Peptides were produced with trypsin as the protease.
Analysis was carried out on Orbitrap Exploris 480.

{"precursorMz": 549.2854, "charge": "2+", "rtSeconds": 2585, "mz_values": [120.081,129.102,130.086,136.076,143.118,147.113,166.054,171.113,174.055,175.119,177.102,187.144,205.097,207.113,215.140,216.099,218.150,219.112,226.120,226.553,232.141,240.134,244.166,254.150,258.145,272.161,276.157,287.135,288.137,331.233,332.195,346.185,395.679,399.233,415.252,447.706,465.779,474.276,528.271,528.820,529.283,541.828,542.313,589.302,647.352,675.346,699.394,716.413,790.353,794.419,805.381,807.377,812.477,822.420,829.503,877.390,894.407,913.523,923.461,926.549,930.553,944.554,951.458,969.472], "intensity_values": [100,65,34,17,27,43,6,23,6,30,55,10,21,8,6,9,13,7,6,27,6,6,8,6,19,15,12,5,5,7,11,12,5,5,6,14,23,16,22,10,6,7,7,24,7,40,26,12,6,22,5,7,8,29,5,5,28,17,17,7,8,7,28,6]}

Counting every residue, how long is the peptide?
Peptide length = 8 residues.

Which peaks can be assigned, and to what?
120.081 immonium F; 129.102 y1-H2O; 147.113 y1; 675.346 b5; 130.086 y1-NH3; 822.420 b6; 951.458 b7; 528.271 b4; 794.419 a6; 258.145 y2-H2O; 923.461 y7-H2O; 276.157 y2; 647.352 a5; 805.381 b6-NH3; 399.233 b3

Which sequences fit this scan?
RIEEFFEK (95%)